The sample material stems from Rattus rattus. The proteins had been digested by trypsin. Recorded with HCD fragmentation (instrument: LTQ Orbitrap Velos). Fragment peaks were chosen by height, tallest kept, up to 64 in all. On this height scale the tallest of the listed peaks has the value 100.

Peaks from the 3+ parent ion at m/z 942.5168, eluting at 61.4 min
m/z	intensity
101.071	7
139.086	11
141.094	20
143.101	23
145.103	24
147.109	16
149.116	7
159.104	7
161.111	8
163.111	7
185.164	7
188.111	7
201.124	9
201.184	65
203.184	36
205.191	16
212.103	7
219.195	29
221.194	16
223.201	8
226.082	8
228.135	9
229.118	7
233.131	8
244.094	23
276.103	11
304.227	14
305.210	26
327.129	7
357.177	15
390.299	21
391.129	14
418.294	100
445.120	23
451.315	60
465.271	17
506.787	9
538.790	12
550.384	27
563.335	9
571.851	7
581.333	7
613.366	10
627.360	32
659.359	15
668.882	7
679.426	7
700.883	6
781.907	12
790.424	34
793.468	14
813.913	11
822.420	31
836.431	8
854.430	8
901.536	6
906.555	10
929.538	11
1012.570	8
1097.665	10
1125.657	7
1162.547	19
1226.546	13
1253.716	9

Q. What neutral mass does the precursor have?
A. By the relation M = (m/z − 1.00728) × 3, M is 2824.529 Da.

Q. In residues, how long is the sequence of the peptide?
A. It contains 18 residues.

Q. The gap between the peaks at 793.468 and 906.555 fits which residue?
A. The match is leucine or isoleucine (L/I): gap 113.087, residue mass 113.084.

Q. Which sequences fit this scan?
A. [iTRAQ8plex]-IPREEM[Oxidation]LQM[Oxidation]QDIVLNEVK[iTRAQ8plex] 99%

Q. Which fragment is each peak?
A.
y(1) +K[iTRAQ8plex]: 451.315
y(2) +V: 550.384
y(3) +E: 679.426
y(4) +N: 793.468
y(5) +L: 906.555
b(1) +[iTRAQ8plex]-I: 418.294
b(5): 929.538
b(5)(2+): 465.271
b(6)(2+) +M[Oxidation]: 538.790
b(8)(2+) +LQ: 659.359
b(11)(2+) +M[Oxidation]QD: 854.430
b(6)-CH4SO: 1012.570
b(7)-CH4SO: 1125.657
b(8)-CH4SO: 1253.716
a(1): 390.299
a(5): 901.536
internal QDI: 357.177
internal M[Oxidation]QD: 391.129
imm Q: 101.071
whole tag: 305.210

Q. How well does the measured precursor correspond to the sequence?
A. The theoretical value, m/z 942.5169, yields a relative error of -0.1 ppm.

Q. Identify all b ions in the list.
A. b1, b5, b6, b8 and b11.

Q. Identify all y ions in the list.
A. y1, y2, y3, y4 and y5.

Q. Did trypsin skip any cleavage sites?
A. The enzyme failed to cut after R3, giving a count of 1.